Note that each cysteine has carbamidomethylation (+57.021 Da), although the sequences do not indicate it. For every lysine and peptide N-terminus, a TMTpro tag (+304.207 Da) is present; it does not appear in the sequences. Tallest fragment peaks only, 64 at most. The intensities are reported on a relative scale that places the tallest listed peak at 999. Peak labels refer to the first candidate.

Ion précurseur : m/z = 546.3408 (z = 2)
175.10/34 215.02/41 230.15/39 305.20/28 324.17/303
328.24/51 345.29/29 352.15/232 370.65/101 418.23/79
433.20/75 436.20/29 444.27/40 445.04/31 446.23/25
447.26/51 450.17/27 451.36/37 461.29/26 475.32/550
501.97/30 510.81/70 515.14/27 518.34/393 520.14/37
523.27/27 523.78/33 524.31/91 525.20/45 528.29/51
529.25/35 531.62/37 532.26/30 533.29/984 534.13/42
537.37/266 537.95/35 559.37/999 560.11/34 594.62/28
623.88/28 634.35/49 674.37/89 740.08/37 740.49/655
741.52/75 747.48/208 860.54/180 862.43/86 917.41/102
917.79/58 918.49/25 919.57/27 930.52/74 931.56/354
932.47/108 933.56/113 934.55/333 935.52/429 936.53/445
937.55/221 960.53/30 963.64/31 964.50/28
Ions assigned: 175.10 [y1+], 345.29 [y3+], 559.37 [y5+], 674.37 [y6+], 418.23 [b1+], 533.29 [b2+], 634.35 [b3+], 747.48 [b4+], 860.54 [b5+], 917.41 [b6+], 215.02 [y2-NH3+], 328.24 [y3-NH3+], 537.37 [prec-H2O++], 534.13 [b2+ M+1]
Candidate: LDTLIGR - 95%
Modifications: only the fixed ones | Molecular formula: C42[13C]7H87N11[15N]2O14 | Calculated mass: 1090.6671 Da | Error: -0.0 ppm | Matched intensity: 35% | Bonds covered: 6 of 6

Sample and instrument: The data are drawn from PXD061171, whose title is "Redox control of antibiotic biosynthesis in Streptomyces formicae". Origin (species): Streptomyces formicae. The sample: material: whole-cell biomass; medium: SFM agar; time: 5 days growth. Protein digestion was performed with trypsin. Measured on Orbitrap Eclipse (CID). Expect fragment mass errors of up to 0.5 m/z.